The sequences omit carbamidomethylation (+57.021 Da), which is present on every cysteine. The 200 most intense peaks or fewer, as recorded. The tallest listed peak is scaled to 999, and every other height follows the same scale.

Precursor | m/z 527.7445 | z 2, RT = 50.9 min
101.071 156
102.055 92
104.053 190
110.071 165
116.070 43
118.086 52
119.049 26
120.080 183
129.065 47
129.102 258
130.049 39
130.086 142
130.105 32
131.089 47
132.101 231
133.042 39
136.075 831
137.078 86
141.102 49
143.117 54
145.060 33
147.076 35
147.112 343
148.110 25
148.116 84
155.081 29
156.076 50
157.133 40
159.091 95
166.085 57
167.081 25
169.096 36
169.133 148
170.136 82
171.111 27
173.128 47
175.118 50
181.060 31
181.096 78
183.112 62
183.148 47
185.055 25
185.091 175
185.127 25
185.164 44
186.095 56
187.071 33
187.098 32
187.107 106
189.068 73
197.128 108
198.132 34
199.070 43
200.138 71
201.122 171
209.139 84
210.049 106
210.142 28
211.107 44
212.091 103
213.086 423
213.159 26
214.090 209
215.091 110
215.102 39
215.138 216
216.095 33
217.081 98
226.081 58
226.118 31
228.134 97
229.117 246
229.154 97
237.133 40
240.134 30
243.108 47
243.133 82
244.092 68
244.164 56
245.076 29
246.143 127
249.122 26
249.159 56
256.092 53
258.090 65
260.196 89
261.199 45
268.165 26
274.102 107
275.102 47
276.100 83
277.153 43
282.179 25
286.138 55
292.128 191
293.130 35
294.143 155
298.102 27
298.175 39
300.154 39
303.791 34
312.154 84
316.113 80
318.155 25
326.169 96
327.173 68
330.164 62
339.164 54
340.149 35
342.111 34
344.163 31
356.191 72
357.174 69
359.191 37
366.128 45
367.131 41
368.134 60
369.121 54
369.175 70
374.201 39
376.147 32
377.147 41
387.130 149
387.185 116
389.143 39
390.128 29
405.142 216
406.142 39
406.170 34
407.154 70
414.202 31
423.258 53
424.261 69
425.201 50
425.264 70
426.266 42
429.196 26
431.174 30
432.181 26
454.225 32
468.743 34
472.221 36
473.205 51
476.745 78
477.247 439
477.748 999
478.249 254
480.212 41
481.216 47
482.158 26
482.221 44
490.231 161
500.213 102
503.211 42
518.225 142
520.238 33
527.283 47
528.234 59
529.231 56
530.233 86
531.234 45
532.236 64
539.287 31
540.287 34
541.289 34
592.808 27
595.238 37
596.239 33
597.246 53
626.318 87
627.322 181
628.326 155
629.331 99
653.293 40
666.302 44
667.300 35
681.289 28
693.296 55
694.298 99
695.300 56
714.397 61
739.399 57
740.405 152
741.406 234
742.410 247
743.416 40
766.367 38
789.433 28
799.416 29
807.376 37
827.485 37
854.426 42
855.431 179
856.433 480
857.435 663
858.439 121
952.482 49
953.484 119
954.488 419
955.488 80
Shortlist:
- MGSEIYQNL (0.90)
Mods: none
Molecular formula: C45H71N11O16S
Theoretical neutral mass: 1053.4801 Da
Backbone bonds with an ion: 7 of 8
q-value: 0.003
Termini: one end was not made by the enzyme
Order not shown by the fragments: M1-G2
Marked peaks:
101.07: immonium Q
102.06: immonium E
104.05: immonium M
132.10: y1+
136.08: immonium Y
137.08: immonium Y isotope
189.07: b2+
228.13: y2-H2O+
229.12: y2-NH3+
246.14: y2+
258.09: b3-H2O+
276.10: b3+
356.19: y3-H2O+
357.17: y3-NH3+
374.20: y3+
377.15: a4+
387.13: b4-H2O+
405.14: b4+
406.14: b4+ isotope
490.23: a5+
500.21: b5-H2O+
518.23: b5+
520.24: y4-NH3+
653.29: a6+
681.29: b6+

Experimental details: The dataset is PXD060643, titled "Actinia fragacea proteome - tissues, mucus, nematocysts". Source species: Actinia fragacea. Conditions of this sample: extract: SDT buffer protein extract, trypsin digest. The enzyme used for digestion was trypsin. Acquisition details: instrument Q Exactive HF, fragmentation HCD.